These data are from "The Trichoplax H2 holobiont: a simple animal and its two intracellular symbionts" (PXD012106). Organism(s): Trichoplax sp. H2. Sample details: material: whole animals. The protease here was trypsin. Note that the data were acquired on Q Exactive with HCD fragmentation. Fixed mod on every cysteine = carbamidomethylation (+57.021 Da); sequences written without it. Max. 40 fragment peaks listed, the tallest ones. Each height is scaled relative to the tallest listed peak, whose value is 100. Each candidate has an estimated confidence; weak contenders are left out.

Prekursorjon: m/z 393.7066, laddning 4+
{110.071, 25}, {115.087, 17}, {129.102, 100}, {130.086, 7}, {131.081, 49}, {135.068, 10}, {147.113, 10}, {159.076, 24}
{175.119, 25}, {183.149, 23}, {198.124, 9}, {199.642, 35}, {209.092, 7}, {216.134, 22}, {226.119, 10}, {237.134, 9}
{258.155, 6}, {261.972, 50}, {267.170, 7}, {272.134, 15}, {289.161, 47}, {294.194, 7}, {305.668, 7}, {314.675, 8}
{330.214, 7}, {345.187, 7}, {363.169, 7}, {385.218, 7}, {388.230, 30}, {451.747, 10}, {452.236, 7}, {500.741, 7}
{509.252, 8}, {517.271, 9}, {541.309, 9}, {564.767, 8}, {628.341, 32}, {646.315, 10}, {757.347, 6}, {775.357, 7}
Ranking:
- SKPIENKEEEVNR - firm
Calculated monoisotopic mass: 1570.7951 Da | Mass error: +1.4 ppm | Bond coverage: 8 of 12 | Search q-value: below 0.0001 | Source protein: RRM domain-containing protein (TRIADDRAFT_53556, B3RPI6) | Residues: 360-372 | Neutral mass: 1570.797 Da
Peak assignments: 175.119 y1, 289.161 y2, 388.230 y3, 517.271 y4, 646.315 y5, 775.357 y6, 509.252 y8(2+), 216.134 b2, 272.134 y2-NH3, 757.347 y6-H2O, 500.741 y8-NH3(2+), 564.767 y9-H2O(2+), 198.124 b2-H2O